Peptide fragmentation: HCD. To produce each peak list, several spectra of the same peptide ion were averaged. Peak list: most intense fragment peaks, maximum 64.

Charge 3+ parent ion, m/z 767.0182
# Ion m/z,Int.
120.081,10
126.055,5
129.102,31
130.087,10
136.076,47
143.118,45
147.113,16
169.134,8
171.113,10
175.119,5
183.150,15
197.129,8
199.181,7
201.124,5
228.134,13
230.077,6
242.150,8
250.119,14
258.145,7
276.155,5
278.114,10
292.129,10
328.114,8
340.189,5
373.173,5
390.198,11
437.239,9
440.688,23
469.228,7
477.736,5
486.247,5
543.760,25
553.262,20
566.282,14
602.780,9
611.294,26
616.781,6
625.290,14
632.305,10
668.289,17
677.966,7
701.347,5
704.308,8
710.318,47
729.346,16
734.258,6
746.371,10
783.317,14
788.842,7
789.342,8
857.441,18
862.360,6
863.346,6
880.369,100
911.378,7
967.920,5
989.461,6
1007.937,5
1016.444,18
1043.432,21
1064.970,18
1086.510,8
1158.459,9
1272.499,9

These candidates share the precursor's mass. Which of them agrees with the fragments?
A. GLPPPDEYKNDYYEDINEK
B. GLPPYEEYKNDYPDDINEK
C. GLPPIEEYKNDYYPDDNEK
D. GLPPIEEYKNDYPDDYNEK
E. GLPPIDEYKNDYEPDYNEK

D - GLPPIEEYKNDYPDDYNEK.

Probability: 99%
Peak labels: 129.10: y1-H2O, 130.09: y1-NH3, 136.08: immonium Y, 143.12: a2, 147.11: y1, 171.11: b2, 230.08: int(ND), 250.12: int(YN-CO), 258.15: y2-H2O, 276.16: y2, 278.11: int(YN), 328.11: int(PDD), 340.19: int(PIE), 373.17: y3-NH3, 390.20: y3, 437.24: int(PPIE), 440.69: y7++, 469.23: int(PIEE), 553.26: y4, 566.28: int(PPIEE), 668.29: y5, 677.97: y16+++, 710.32: y17+++, 729.35: int(PPIEEY), 734.26: int(PDDYNE), 783.32: y6, 862.36: y7-H2O, 863.35: y7-NH3, 880.37: y7, 911.38: y14++, 967.92: y15++, 1007.94: y16-NH3++, 1016.44: y16++, 1043.43: y8, 1064.97: y17++, 1158.46: y9, 1272.50: y10